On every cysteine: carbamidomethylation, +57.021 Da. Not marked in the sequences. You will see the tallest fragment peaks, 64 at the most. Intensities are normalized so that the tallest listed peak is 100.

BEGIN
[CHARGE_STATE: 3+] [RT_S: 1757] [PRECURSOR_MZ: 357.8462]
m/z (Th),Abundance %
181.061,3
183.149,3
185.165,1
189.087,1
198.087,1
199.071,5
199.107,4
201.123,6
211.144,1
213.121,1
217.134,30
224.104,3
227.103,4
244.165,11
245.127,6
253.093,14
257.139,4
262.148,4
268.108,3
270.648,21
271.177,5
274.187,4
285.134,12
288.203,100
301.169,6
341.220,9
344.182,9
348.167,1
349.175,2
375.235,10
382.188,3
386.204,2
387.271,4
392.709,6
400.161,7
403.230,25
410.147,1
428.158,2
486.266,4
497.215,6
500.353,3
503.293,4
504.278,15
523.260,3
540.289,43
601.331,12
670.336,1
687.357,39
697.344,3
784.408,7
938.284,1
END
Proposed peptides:
1. ESAPFHDLR - 0.99
Calculated mass: 1070.5145 Da; Intensity explained: 74%; Organism: Leishmania mexicana; Order taken from the database: E1-A3, L8-R9
Peak assignments: a(2) = 189.087, b(2)-H2O = 199.071, int PF-CO = 217.134, int PF = 245.127, int HD = 253.093, int FH-CO = 257.139, y(4)^2 = 270.648, y(2)-NH3 = 271.177, int FH = 285.134, y(2) = 288.203, y(5)^2 = 344.182, int PFH = 382.188, y(3)-NH3 = 386.204, y(6)^2 = 392.709, int FHD = 400.161, y(3) = 403.230, int PFHD = 497.215, y(4)-NH3 = 523.260, y(4) = 540.289, y(5)-NH3 = 670.336, y(5) = 687.357, y(6) = 784.408

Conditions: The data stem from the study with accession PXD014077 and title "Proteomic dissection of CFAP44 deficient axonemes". This one is from Leishmania mexicana MHOM/GT/2001/U1103. The sample: strain: MHOM/GT/2001/U1103 Cas9 T7; material: flagellar skeletons (axonemes) of promastigotes; genotype: parental (Cas9 T7); extract: detergent- and salt-insoluble flagellar skeleton fraction. Digest: trypsin. Spectra were recorded on Q Exactive using HCD fragmentation.